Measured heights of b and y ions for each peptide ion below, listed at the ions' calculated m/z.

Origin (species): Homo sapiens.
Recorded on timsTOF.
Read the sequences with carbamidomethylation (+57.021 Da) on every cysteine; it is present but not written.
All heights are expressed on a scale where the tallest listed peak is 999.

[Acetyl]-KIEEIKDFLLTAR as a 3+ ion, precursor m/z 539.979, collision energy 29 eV
(482.285 999) [y8++]
(636.366 751) [b10++]
(523.282 679) [b8++]
(542.282 596) [b4+]
(667.869 546) [y11++]
(573.372 486) [y5+]
(724.411 475) [y12++]
(720.440 453) [y6+]
(460.288 436) [y4+]
(655.366 420) [b5+]
(347.204 348) [y3+]
(603.348 342) [y10++]
(835.467 342) [y7+]
(579.824 326) [b9++]
(538.827 287) [y9++]

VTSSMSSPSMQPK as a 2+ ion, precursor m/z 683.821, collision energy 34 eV
(687.349 999) [y6+]
(774.381 557) [y7+]
(503.265 506) [y4+]
(992.454 480) [y9+]
(372.224 472) [y3+]
(590.297 413) [y5+]
(506.228 392) [b5+]
(244.166 346) [y2+]
(375.187 325) [b4+]
(861.413 308) [y8+]
(1166.518 245) [y11+]
(1079.486 240) [y10+]
(680.292 219) [b7+]
(864.377 202) [b9+]
(593.260 185) [b6+]
(1267.566 160) [y12+]

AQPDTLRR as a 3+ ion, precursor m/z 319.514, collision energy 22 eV
(379.219 999) [y6++]
(273.180 679) [y4++]
(545.352 653) [y4+]
(626.314 450) [b6+]
(660.379 313) [y5+]

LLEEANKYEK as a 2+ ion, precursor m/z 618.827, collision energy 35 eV
(752.394 999) [y6+]
(881.436 880) [y7+]
(670.341 843) [b6+]
(1123.563 724) [y9+]
(961.499 715) [b8+]
(681.357 660) [y5+]
(485.261 632) [b4+]
(567.314 586) [y4+]
(439.219 550) [y3+]
(356.218 449) [b3+]
(798.436 440) [b7+]
(1010.479 422) [y8+]
(1090.542 238) [b9+]

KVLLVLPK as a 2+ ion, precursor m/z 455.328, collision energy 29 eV
(666.491 999) [b6+]
(682.486 645) [y6+]
(244.166 457) [y2+]
(763.544 377) [b7+]
(357.250 361) [y3+]
(456.318 304) [y4+]
(454.339 300) [b4+]
(553.407 273) [b5+]
(569.402 238) [y5+]
(341.255 207) [b3+]
(781.555 158) [y7+]

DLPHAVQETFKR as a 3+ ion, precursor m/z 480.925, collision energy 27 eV
(808.431 999) [y6+]
(551.330 949) [y4+]
(606.828 907) [y10++]
(534.267 369) [b5+]
(978.537 353) [y8+]
(680.373 327) [y5+]
(633.336 311) [b6+]

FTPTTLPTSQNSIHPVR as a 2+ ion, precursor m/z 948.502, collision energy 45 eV
(508.299 999) [y4+]
(1037.549 825) [y9+]
(1235.649 818) [y11+]
(371.240 726) [y3+]
(249.123 651) [b2+]
(661.356 575) [b6+]
(548.271 500) [b5+]
(822.458 363) [y7+]
(1348.733 363) [y12+]
(708.415 250) [y6+]
(1138.596 204) [y10+]

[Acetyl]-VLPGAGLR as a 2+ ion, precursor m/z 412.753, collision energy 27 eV
(416.262 999) [y4+]
(409.245 130) [b4+]
(288.203 124) [y2+]
(345.224 75) [y3+]
(537.303 54) [b6+]
(650.387 36) [b7+]

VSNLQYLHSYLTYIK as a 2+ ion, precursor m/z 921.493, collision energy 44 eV
(260.197 999) [y2+]
(1024.546 666) [y8+]
(705.357 559) [b6+]
(542.293 547) [b5+]
(637.392 547) [y5+]
(524.308 511) [y4+]
(818.441 470) [b7+]
(800.455 446) [y6+]
(955.500 434) [b8+]
(1137.630 416) [y9+]
(301.151 399) [b3+]
(1300.694 387) [y10+]
(414.235 363) [b4+]
(887.487 309) [y7+]
(1419.727 297) [b12+]
(1318.679 268) [b11+]
(1205.595 250) [b10+]
(1428.752 232) [y11+]
(1541.836 220) [y12+]
(423.260 214) [y3+]
(1042.532 166) [b9+]

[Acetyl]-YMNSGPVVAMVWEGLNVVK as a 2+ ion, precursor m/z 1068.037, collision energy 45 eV
(890.408 999) [b8+]
(451.165 874) [b3+]
(1174.629 785) [y10+]
(944.520 776) [y8+]
(629.398 660) [y6+]
(1597.877 633) [y15+]
(538.197 616) [b4+]
(961.445 500) [b9+]
(1191.554 500) [b11+]
(791.339 375) [b7+]
(572.377 348) [y5+]
(595.218 339) [b5+]
(1043.588 268) [y9+]
(1245.666 259) [y11+]
(1344.734 205) [y12+]
(459.293 187) [y4+]

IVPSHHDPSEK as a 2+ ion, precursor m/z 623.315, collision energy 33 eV
(1033.470 999) [y9+]
(276.155 827) [y2+]
(936.417 761) [y8+]
(786.389 622) [b7+]
(1099.517 443) [b10+]
(1132.538 278) [y10+]

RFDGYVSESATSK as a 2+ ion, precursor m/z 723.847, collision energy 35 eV
(419.204 999) [b3+]
(406.230 559) [y4+]
(709.336 497) [y7+]
(234.145 451) [y2+]
(476.225 445) [b4+]
(954.432 411) [b8+]
(493.262 371) [y5+]
(1041.464 365) [b9+]
(639.289 360) [b5+]
(971.468 314) [y9+]
(738.357 274) [b6+]
(1112.501 257) [b10+]
(825.389 166) [b7+]
(335.193 148) [y3+]
(1300.580 120) [b12+]